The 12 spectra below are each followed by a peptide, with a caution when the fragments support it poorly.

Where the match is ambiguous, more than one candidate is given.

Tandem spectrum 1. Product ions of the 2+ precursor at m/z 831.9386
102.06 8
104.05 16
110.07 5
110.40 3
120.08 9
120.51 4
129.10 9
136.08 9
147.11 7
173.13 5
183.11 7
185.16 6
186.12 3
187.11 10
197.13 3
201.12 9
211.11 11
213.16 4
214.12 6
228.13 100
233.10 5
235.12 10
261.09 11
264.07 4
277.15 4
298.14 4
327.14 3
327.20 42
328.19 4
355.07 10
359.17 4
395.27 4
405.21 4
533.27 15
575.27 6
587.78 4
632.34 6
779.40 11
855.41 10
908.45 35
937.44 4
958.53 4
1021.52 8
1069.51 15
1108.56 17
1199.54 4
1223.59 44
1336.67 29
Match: LNVLDSIEFVQSE[Methyl]R (confidence 85%); else LNVLDSIEFVQSER[Methyl] (confidence 5%)
These differ only in where the modification sits.
Mods: methylation on E13
Molecular formula: C73H119N19O25
From protein: Phenylalanine--tRNA ligase beta subunit (pheT, P17922)
Peaks accounted for (top candidate): 405.21 [y3], 533.27 [y4], 632.34 [y5], 779.40 [y6], 908.45 [y7], 1021.52 [y8], 1108.56 [y9], 1223.59 [y10], 1336.67 [y11], 228.13 [b2], 327.20 [b3], 211.11 [b2-NH3], 173.13 [SI-CO internal], 183.11 [SI-H2O internal], 185.16 [VL-CO internal], 186.12 [NV-CO internal], 201.12 [SI internal], 213.16 [VL internal], 214.12 [NV internal], 328.19 [VLD internal], 102.06 [immonium E], 120.08 [immonium F]

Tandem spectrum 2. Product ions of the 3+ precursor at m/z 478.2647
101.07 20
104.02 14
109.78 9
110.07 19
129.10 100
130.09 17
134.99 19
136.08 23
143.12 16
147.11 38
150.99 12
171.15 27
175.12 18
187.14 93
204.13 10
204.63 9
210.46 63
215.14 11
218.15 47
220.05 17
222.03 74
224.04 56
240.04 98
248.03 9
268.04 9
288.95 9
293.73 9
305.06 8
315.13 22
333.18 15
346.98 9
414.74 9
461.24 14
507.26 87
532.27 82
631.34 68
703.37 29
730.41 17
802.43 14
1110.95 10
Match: KSAYGPVVVAQN[Deamidated]AK (confidence 98%)
Mods: deamidation on N12
Molecular formula: C64H105N17O20
From protein: Pyruvate kinase (pyk, P80885)
Peaks accounted for: 147.11 [y1], 218.15 [y2], 333.18 [y3], 461.24 [y4], 532.27 [y5], 631.34 [y6], 730.41 [y7], 507.26 [b5], 703.37 [b7], 129.10 [y1-H2O], 130.09 [y1-NH3], 315.13 [AQN[Deamidated] internal], 101.07 [immonium Q], 136.08 [immonium Y]

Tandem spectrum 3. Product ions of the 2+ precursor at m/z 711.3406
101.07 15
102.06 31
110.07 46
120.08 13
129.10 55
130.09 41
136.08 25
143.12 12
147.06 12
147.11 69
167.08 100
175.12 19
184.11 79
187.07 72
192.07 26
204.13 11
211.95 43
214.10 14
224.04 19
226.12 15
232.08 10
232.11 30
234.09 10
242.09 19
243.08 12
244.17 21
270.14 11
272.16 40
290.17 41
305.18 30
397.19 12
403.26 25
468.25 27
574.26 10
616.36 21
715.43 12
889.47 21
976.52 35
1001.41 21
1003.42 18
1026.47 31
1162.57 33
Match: QMGESC[+71.0371]VNVIE[+14.0157]K (confidence 40%)
Peaks accounted for: 147.11 [y1], 290.17 [y2], 403.26 [y3], 616.36 [y5], 715.43 [y6], 889.47 [y7], 976.52 [y8], 1162.57 [y10], 129.10 [y1-H2O], 130.09 [y1-NH3], 272.16 [y2-H2O], 242.09 [b2-H2O], 243.08 [b2-NH3], 1001.41 [b9-H2O], 101.07 [a1], 232.11 [a2], 102.06 [immonium E]

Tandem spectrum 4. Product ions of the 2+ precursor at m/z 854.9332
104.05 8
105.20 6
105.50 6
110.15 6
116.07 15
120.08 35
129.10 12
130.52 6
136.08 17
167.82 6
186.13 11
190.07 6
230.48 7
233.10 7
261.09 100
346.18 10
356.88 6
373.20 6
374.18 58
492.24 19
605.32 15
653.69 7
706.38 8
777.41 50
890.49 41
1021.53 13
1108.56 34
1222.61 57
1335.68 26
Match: MEILNSMLATLSE[Methyl]SR (confidence 80%); else MEILNSMLATLSESR[Methyl] (confidence 5%)
These differ only in where the modification sits.
From protein: Polyribonucleotide nucleotidyltransferase (pnp, P50849)
Peaks accounted for (top candidate): 492.24 [y4], 605.32 [y5], 706.38 [y6], 777.41 [y7], 890.49 [y8], 1021.53 [y9], 1108.56 [y10], 1222.61 [y11], 1335.68 [y12], 261.09 [b2], 374.18 [b3], 233.10 [a2], 346.18 [a3], 104.05 [immonium M]

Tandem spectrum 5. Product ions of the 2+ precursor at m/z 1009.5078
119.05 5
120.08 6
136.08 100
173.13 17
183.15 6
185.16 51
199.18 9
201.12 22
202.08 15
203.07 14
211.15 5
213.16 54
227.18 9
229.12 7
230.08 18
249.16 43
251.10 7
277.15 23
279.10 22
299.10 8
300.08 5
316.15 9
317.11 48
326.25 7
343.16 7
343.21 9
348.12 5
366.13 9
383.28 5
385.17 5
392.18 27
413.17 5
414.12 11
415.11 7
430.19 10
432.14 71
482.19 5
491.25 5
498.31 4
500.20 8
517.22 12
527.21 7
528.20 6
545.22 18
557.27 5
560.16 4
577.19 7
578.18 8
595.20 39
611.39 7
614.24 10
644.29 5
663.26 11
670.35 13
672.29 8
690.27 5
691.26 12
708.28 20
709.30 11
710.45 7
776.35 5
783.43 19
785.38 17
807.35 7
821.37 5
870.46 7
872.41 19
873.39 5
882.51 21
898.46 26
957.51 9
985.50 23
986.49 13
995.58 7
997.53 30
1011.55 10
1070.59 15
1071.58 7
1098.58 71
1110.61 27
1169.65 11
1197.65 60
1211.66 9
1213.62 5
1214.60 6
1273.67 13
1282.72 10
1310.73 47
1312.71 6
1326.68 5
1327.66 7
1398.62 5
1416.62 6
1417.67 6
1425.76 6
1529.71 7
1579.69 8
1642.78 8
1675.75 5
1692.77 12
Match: LIVLYDSNDISLDGD[Dehydrated]LDR (confidence 35%); else LIVLYDSNDISLDGDLD[Dehydrated]R (confidence 35%)
These differ only in where the modification sits.
Peaks accounted for (top candidate): 557.27 [y5], 672.29 [y6], 785.38 [y7], 872.41 [y8], 985.50 [y9], 1416.62 [y13], 1579.69 [y14], 1692.77 [y15], 227.18 [b2], 326.25 [b3], 1398.62 [y13-H2O], 1675.75 [y15-NH3], 199.18 [a2], 136.08 [immonium Y]

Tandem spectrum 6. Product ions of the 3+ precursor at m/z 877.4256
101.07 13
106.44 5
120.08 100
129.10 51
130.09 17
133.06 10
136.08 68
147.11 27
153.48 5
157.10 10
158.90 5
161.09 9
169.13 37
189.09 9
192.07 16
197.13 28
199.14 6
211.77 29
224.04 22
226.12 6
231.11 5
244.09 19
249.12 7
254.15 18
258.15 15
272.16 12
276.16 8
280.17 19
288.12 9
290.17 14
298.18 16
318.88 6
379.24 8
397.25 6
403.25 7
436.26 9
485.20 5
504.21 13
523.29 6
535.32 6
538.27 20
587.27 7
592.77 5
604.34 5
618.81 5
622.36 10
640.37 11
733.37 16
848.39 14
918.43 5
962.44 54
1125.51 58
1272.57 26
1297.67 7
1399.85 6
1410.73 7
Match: GVPVTVGSVFTADQFYNDDSQIE[Methyl]K (confidence 35%)
Peaks accounted for: 147.11 [y1], 290.17 [y2], 403.25 [y3], 733.37 [y6], 848.39 [y7], 962.44 [y8], 1125.51 [y9], 1272.57 [y10], 157.10 [b2], 254.15 [b3], 130.09 [y1-NH3], 272.16 [y2-H2O], 436.26 [b5-H2O], 535.32 [b6-H2O], 129.10 [a2], 169.13 [VP-CO internal], 197.13 [VP internal], 231.11 [FT-H2O internal], 244.09 [DQ internal], 249.12 [FT internal], 258.15 [TVG internal], 280.17 [PVT-H2O internal], 288.12 [TAD internal], 298.18 [PVT internal], 397.25 [VPVT internal], 101.07 [immonium Q], 120.08 [immonium F], 136.08 [immonium Y]

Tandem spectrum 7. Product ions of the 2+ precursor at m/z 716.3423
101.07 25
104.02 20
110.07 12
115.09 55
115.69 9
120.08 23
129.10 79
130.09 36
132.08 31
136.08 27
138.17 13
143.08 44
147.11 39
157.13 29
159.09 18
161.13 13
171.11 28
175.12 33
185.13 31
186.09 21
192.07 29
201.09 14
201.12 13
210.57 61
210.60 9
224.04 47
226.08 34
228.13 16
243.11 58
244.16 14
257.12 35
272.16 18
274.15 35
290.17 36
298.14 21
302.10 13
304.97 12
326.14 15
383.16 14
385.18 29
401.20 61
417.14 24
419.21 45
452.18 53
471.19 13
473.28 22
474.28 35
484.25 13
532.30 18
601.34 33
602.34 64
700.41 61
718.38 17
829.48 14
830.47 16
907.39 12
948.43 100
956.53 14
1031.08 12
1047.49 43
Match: AANQVDDWIEE[Methyl]K (confidence 90%)
Mods: methylation on E11
Molecular formula: C62H94N16O23
From protein: Protein-arginine kinase (mcsB, P37570)
Peaks accounted for: 147.11 [y1], 290.17 [y2], 419.21 [y3], 532.30 [y4], 718.38 [y5], 948.43 [y7], 1047.49 [y8], 143.08 [b2], 257.12 [b3], 385.18 [b4], 484.25 [b5], 129.10 [y1-H2O], 130.09 [y1-NH3], 272.16 [y2-H2O], 401.20 [y3-H2O], 115.09 [a2], 417.14 [DDW internal], 101.07 [immonium Q], 159.09 [immonium W]

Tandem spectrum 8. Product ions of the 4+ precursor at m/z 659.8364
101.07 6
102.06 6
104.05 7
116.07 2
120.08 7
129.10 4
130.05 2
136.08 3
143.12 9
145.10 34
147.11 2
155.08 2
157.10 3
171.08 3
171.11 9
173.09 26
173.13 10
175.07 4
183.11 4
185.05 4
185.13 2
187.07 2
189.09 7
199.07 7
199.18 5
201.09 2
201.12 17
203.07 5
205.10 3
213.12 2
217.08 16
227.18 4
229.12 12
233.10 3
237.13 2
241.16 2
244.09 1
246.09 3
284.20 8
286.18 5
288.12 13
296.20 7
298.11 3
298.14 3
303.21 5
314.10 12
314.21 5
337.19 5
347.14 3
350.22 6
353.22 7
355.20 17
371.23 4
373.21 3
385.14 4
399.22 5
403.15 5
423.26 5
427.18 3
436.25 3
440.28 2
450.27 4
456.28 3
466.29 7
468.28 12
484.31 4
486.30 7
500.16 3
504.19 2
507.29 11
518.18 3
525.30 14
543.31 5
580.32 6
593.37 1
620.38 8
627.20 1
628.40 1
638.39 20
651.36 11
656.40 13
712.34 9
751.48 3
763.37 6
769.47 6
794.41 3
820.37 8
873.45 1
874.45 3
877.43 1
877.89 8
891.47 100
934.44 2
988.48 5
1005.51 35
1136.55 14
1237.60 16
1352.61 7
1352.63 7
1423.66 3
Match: TAISLLGLLDSEADTMNPE[Methyl]ANYRK (confidence 85%)
Mods: methylation on E19
Molecular formula: C113H186N30O40S
From protein: Citrate synthase 2 (citZ, P39120)
Peaks accounted for: 147.11 [y1], 303.21 [y2], 580.32 [y4], 651.36 [y5], 794.41 [y6], 891.47 [y7], 1005.51 [y8], 1136.55 [y9], 1237.60 [y10], 1352.63 [y11], 1423.66 [y12], 712.34 [y12 2+], 820.37 [y14 2+], 877.89 [y15 2+], 934.44 [y16 2+], 173.09 [b2], 286.18 [b3], 373.21 [b4], 486.30 [b5], 656.40 [b7], 769.47 [b8], 129.10 [y1-H2O], 873.45 [y7-H2O], 874.45 [y7-NH3], 988.48 [y8-NH3], 155.08 [b2-H2O], 355.20 [b4-H2O], 468.28 [b5-H2O], 638.39 [b7-H2O], 751.48 [b8-H2O], 145.10 [a2], 628.40 [a7], 143.12 [LG-CO internal], 171.11 [LG internal], 173.13 [IS-CO internal], 175.07 [DS-CO internal], 183.11 [IS-H2O internal], 185.05 [DS-H2O internal], 185.13 [AI internal], 187.07 [AD internal], 189.09 [SE-CO internal], 199.07 [SE-H2O internal], 199.18 [LL-CO internal], 201.09 [EA internal], 201.12 [IS internal], 203.07 [DS internal], 205.10 [TM-CO internal], 217.08 [SE internal], 227.18 [LL internal], 229.12 [LD internal], 233.10 [TM internal], 246.09 [MN internal], 284.20 [LLG internal], 288.12 [SEA internal], 296.20 [ISL-H2O internal], 314.21 [ISL internal], 347.14 [TMN internal], 371.23 [SLLG internal], 399.22 [GLLD internal], 403.15 [DSEA internal], 102.06 [immonium E], 104.05 [immonium M], 136.08 [immonium Y]

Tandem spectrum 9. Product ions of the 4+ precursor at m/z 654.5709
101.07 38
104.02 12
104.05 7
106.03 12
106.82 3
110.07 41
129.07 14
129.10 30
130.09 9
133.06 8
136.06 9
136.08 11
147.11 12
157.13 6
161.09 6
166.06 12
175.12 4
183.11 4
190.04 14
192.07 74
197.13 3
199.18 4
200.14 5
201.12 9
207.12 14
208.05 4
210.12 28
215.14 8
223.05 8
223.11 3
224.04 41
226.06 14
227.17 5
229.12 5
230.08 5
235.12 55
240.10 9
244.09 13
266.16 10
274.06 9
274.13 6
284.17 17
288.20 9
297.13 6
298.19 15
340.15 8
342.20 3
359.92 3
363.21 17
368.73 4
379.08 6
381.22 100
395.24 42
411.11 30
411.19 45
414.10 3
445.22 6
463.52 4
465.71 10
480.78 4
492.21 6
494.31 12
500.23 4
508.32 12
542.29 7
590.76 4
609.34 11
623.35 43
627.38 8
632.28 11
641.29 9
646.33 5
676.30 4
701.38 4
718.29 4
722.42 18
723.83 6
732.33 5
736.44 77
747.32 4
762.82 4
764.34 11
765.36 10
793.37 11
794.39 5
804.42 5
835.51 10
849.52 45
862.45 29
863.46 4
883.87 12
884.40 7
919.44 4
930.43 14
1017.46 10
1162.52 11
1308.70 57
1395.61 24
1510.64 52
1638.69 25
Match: no peptide assigned

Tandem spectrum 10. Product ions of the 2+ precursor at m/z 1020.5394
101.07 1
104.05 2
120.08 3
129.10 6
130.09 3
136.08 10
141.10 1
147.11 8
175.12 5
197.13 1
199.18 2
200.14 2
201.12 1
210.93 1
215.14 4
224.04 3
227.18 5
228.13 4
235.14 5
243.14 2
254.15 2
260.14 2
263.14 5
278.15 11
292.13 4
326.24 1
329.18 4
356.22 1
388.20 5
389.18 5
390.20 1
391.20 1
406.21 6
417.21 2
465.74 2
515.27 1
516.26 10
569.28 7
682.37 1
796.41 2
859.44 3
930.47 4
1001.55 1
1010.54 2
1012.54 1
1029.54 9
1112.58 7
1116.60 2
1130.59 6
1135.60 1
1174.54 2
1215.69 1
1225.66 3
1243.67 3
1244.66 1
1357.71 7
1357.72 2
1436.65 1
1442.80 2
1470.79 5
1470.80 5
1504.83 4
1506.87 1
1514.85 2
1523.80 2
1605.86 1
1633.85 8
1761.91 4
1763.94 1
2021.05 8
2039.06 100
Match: RLMDTIEAVTLNLYQMK picked at isotope +1 (confidence 99%)
Mods: none
Molecular formula: C89H151N23O27S2
From protein: Putative enoyl-CoA hydratase/isomerase YhaR (yhaR, O07533)
Peaks accounted for: 147.11 [y1], 278.15 [y2], 406.21 [y3], 569.28 [y4], 682.37 [y5], 796.41 [y6], 1010.54 [y8], 1523.80 [y13], 516.26 [b4], 859.44 [b7], 930.47 [b8], 465.74 [b8 2+], 1029.54 [b9], 515.27 [b9 2+], 1130.59 [b10], 1243.67 [b11], 1357.71 [b12], 1470.80 [b13], 1633.85 [b14], 1761.91 [b15], 129.10 [y1-H2O], 130.09 [y1-NH3], 260.14 [y2-H2O], 388.20 [y3-H2O], 389.18 [y3-NH3], 1112.58 [b10-H2O], 1225.66 [b11-H2O], 1001.55 [a9], 1442.80 [a13], 2039.06 [prec], 329.18 [TLN internal], 391.20 [NLY internal], 101.07 [immonium Q], 104.05 [immonium M], 136.08 [immonium Y]

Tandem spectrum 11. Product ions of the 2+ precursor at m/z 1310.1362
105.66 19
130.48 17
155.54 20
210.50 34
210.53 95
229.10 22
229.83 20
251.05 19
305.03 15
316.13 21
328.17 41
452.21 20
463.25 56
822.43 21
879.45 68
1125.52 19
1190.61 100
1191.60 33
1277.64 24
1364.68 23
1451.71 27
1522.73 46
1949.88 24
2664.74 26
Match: ITSPMVGTFYASSSPE[Methyl]AGPYVTAGSK (confidence 40%)
Peaks accounted for: 463.25 [y5], 822.43 [y8], 879.45 [y9], 1190.61 [y12], 1277.64 [y13], 1364.68 [y14], 1451.71 [y15], 1522.73 [y16], 229.10 [PM internal], 316.13 [SPM internal], 328.17 [PMV internal]

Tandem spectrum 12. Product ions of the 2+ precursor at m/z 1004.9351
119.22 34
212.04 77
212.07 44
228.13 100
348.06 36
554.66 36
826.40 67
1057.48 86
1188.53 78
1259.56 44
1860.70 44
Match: LNMDEFAMGSSTE[Methyl]NSAYK (confidence 35%)
Peaks accounted for: 826.40 [y7], 1057.48 [y10], 1188.53 [y11], 1259.56 [y12], 228.13 [b2]

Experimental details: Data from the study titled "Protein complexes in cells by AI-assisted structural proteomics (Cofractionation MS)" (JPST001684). Species of origin: Bacillus subtilis subsp. subtilis str. 168. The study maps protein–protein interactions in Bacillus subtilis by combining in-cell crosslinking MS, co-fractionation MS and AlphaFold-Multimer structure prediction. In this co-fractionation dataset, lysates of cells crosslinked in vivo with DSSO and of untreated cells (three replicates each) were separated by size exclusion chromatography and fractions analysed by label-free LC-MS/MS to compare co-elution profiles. The proteins were cleaved with trypsin. The spectra were recorded on Q Exactive.